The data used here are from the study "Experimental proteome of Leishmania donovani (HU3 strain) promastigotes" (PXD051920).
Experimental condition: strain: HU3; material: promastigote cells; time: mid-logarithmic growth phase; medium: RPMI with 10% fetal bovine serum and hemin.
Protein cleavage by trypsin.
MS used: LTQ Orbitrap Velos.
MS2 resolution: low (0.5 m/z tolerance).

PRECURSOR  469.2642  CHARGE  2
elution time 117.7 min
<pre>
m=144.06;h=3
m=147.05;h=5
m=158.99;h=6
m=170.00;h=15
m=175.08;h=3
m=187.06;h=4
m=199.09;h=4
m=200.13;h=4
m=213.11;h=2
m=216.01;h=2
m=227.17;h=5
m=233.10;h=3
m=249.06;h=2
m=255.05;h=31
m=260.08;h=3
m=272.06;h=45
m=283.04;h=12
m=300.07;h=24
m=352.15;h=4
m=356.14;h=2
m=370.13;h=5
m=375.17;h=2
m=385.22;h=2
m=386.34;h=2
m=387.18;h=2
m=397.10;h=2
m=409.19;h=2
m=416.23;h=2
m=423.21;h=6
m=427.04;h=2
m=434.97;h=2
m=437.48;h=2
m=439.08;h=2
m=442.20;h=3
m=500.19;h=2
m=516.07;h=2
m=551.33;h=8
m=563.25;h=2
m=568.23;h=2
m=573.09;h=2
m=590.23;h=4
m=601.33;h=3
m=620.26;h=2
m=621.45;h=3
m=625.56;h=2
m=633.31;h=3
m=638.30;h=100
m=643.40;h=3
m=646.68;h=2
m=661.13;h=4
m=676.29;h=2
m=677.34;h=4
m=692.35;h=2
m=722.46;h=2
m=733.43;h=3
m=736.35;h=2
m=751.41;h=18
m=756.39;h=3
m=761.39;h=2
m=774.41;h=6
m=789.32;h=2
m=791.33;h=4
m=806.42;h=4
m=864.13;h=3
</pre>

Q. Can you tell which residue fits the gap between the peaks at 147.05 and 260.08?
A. gap=113.03; residue=leucine or isoleucine (L/I); residue mass=113.08

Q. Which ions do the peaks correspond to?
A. 147.05: y1+; 260.08: y2+; 272.06: a2+; 283.04: b2-NH3+; 300.07: b2+; 387.18: b3+; 423.21: y3+; 551.33: y4+; 638.30: y5+; 733.43: y6-H2O+; 751.41: y6+; 774.41: b6-NH3+; 791.33: b6+

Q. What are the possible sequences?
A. WLSQYLK
Match confidence: 99%

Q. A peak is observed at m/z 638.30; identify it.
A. m/z 638.30 corresponds to y5+, i.e. the last 5 residues (SQYLK), charge 1+.

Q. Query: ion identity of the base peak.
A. m/z: 638.30 | Ion: y5+ | Description: the last 5 residues (SQYLK), charge 1+

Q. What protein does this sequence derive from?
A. ADP-ribosylation factor family protein (Sar1, A0A221LG87), residues 187 to 193.

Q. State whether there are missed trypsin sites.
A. None.